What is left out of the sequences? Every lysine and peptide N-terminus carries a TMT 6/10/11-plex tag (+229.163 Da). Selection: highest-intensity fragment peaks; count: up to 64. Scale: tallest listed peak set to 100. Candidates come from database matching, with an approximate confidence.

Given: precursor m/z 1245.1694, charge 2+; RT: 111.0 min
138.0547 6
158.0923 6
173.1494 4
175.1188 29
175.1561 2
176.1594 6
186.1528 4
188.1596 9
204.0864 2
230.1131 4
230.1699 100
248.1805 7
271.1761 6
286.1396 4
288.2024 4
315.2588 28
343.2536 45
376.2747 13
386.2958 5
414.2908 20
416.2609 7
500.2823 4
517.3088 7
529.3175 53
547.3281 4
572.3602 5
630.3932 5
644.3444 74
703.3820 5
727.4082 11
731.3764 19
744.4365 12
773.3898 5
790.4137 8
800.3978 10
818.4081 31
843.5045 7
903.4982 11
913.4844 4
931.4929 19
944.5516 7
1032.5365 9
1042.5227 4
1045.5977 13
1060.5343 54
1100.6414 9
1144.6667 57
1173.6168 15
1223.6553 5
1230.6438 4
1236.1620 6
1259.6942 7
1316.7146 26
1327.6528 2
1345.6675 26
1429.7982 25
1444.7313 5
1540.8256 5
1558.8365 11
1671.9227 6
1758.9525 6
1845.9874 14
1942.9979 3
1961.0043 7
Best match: LADDSSLEIGDVTTVNLTQLR
Estimated confidence: 99%
Precursor mass error: +0.8 ppm | Matched intensity: 91% | Bonds covered: 20 of 20 | Residues whose order the peaks leave open: none
Peaks accounted for:
mz,ion
230.17,whole tag
644.34,b4
1144.67,y10
1060.53,b8
529.32,b3
343.25,b1
818.41,b6
175.12,y1
315.26,a1
1345.67,b11
1316.71,y12
1429.80,y13
414.29,b2
931.49,b7
731.38,b5
1173.62,b9
1845.99,y17
1045.60,y9
744.44,y6
903.50,a7
1558.84,y14
727.41,y6-NH3
800.40,b6-H2O
1032.54,a8
790.41,a6
843.50,y7
944.55,y8
1961.00,y18
1259.69,y11
416.26,y3
517.31,y4
1236.16,precursor-H2O(2+)
158.09,y1-NH3
1758.95,y16
271.18,y2-NH3
1671.92,y15
630.39,y5
1444.73,b12
1540.83,y14-H2O
386.30,a2
703.38,a5
288.20,y2
913.48,b7-H2O
286.14,internal IGD
1230.64,b10
1042.52,b8-H2O
500.28,y4-NH3
230.11,internal TQ
1943.00,y18-H2O
1327.65,b11-H2O

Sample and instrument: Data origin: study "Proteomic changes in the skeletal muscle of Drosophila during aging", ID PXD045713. The origin of the sample is Drosophila melanogaster. Conditions of this sample: run type: fraction series; strain: w1118; material: thorax (skeletal muscle), male; mixed conditions: age 1 week and 8 weeks; fraction: 14. Peptides were generated by digestion with trypsin. Note that the data were acquired on Orbitrap Fusion with HCD fragmentation.